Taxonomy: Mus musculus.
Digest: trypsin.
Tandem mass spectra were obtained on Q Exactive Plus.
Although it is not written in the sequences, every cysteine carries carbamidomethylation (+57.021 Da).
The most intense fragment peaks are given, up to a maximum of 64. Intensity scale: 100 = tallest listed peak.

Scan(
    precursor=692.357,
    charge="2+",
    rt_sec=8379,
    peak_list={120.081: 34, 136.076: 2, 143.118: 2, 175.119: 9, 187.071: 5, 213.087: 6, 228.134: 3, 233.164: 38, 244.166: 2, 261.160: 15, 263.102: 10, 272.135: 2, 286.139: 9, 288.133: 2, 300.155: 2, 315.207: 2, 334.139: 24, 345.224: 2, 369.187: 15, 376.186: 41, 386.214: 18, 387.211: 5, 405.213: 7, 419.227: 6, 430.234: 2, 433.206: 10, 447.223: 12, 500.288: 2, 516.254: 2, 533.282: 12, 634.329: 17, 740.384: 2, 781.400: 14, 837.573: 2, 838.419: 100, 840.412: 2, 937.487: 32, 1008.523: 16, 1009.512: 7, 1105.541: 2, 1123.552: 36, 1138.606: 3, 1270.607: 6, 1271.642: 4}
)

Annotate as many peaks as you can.
y1: 175.119
y3: 386.214
y4: 533.282
y5: 634.329
y6: 781.400
y7: 838.419
y8: 937.487
y9: 1008.523
y10: 1123.552
b2: 261.160
b3: 376.186
b4: 447.223
y2-NH3: 272.135
y3-NH3: 369.187
y4-NH3: 516.254
y10-H2O: 1105.541
a2: 233.164
a4: 419.227
internal-DA: 187.071
internal-AVG: 228.134
internal-FD: 263.102
internal-DAV: 286.139
internal-FDA: 334.139
internal-VGFT: 405.213
internal-FDAV: 433.206
immonium F: 120.081

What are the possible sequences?
#1 IFDAVGFTFPNR 0.99

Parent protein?
Neurochondrin (Ncdn, Q9Z0E0), residues 76 to 87.

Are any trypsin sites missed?
None present.

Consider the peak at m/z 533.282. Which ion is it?
Peak at m/z 533.282, assigned y4: the last 4 residues (FPNR), charge 1+.

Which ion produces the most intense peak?
The signal at m/z 838.419 corresponds to y7, namely the last 7 residues (GFTFPNR), charge 1+.